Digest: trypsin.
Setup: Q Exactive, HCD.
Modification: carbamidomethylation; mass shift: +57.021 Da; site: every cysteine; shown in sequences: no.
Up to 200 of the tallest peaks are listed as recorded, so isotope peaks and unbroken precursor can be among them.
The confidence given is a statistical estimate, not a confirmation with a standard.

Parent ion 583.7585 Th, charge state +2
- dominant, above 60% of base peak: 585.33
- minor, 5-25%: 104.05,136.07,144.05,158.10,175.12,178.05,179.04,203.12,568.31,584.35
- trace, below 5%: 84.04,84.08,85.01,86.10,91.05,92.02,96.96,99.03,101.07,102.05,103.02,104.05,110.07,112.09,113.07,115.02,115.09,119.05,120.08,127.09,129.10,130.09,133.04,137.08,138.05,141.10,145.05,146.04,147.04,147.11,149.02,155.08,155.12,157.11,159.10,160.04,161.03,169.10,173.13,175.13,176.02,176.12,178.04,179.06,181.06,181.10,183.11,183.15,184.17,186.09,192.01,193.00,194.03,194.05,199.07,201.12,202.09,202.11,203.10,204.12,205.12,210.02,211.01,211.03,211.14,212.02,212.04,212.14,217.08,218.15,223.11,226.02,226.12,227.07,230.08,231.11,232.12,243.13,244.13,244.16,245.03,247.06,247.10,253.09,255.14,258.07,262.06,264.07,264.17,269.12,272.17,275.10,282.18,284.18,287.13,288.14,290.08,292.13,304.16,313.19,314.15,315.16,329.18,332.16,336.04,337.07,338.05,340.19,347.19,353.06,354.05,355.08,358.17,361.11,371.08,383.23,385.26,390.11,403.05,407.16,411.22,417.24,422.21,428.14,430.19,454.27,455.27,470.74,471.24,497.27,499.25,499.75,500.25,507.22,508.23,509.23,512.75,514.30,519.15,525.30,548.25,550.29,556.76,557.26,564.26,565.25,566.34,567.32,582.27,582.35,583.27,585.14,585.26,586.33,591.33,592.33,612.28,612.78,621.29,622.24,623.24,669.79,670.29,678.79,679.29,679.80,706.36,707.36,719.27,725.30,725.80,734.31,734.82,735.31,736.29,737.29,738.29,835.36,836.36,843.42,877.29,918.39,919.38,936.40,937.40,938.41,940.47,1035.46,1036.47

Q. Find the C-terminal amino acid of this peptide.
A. K (lysine).

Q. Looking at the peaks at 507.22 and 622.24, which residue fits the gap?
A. Delta = 115.02; match: aspartate (D) (residue mass 115.03).

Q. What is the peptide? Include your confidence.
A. MVTVNDCEAK
Assignment confidence: 0.99

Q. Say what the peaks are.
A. imm E-H2O (84.04), imm K-NH3 (84.08), imm E (102.05), imm M (104.05), y1-H2O (129.10), y1-NH3 (130.09), imm C(cam) (133.04), y1 (147.11), y2-NH3 (201.12), a2 (203.12), a2 isotope (204.12), y2 (218.15), b2 (231.11), b2 isotope (232.12), b3-H2O (314.15), y3-H2O (329.18), b3 (332.16), y3 (347.19), CEA internal (361.11), NDC internal (390.11), TVND internal (430.19), y4 (507.22), NDCE internal (519.15), y5 (622.24), y5 isotope (623.24), y6-NH3 (719.27), y6 (736.29), y6 isotope (737.29), y6 2nd isotope (738.29), y7 (835.36), y7 isotope (836.36), y8-H2O (918.39), y8 (936.40), y8 isotope (937.40), y8 2nd isotope (938.41), y9 (1035.46), y9 isotope (1036.47)